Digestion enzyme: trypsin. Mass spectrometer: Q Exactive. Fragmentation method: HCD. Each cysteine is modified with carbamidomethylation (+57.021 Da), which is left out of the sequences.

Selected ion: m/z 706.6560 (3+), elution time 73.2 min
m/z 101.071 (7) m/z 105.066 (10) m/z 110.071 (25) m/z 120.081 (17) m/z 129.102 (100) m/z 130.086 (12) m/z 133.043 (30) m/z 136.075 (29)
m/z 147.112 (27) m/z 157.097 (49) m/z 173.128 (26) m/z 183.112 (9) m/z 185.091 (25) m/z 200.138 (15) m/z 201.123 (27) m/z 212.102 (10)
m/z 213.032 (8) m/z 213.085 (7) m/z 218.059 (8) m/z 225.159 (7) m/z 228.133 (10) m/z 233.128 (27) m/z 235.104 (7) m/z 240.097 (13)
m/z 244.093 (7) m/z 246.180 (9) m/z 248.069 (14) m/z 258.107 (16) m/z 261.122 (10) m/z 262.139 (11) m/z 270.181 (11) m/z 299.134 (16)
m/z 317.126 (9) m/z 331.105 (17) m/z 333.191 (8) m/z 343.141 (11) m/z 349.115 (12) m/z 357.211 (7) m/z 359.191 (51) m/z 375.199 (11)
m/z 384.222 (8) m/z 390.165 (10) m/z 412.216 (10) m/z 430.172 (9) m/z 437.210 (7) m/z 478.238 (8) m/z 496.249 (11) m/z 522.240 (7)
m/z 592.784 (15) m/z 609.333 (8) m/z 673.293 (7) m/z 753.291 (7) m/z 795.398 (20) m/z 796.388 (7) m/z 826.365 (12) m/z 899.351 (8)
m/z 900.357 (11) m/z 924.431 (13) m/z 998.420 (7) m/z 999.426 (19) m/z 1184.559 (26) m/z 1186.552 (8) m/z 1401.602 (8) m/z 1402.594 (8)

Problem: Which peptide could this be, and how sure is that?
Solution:
#1 GVISCTVGCPYEGEIHPDK - 99%

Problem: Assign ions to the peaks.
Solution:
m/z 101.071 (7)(unknown) m/z 105.066 (10)(unknown) m/z 110.071 (25)(immonium H) m/z 120.081 (17)(unknown) m/z 129.102 (100)(a2) m/z 130.086 (12)(y1-NH3) m/z 133.043 (30)(immonium C(cam)) m/z 136.075 (29)(immonium Y)
m/z 147.112 (27)(y1) m/z 157.097 (49)(b2) m/z 173.128 (26)(internal IS-CO) m/z 183.112 (9)(internal IS-H2O) m/z 185.091 (25)(internal PD-CO) m/z 200.138 (15)(unknown) m/z 201.123 (27)(internal IS) m/z 212.102 (10)(unknown)
m/z 213.032 (8)(unknown) m/z 213.085 (7)(internal PD) m/z 218.059 (8)(internal GC) m/z 225.159 (7)(unknown) m/z 228.133 (10)(unknown) m/z 233.128 (27)(internal PY-CO) m/z 235.104 (7)(unknown) m/z 240.097 (13)(unknown)
m/z 244.093 (7)(unknown) m/z 246.180 (9)(unknown) m/z 248.069 (14)(internal SC) m/z 258.107 (16)(unknown) m/z 261.122 (10)(internal PY) m/z 262.139 (11)(y2) m/z 270.181 (11)(b3) m/z 299.134 (16)(unknown)
m/z 317.126 (9)(internal VGC) m/z 331.105 (17)(internal SCT-H2O) m/z 333.191 (8)(unknown) m/z 343.141 (11)(unknown) m/z 349.115 (12)(internal SCT) m/z 357.211 (7)(b4) m/z 359.191 (51)(y3) m/z 375.199 (11)(unknown)
m/z 384.222 (8)(unknown) m/z 390.165 (10)(internal PYE) m/z 412.216 (10)(unknown) m/z 430.172 (9)(unknown) m/z 437.210 (7)(internal GEIH) m/z 478.238 (8)(y4-H2O) m/z 496.249 (11)(y4) m/z 522.240 (7)(unknown)
m/z 592.784 (15)(y10 2+) m/z 609.333 (8)(y5) m/z 673.293 (7)(unknown) m/z 753.291 (7)(unknown) m/z 795.398 (20)(y7) m/z 796.388 (7)(unknown) m/z 826.365 (12)(unknown) m/z 899.351 (8)(unknown)
m/z 900.357 (11)(unknown) m/z 924.431 (13)(y8) m/z 998.420 (7)(unknown) m/z 999.426 (19)(unknown) m/z 1184.559 (26)(y10) m/z 1186.552 (8)(unknown) m/z 1401.602 (8)(y12) m/z 1402.594 (8)(y12 isotope)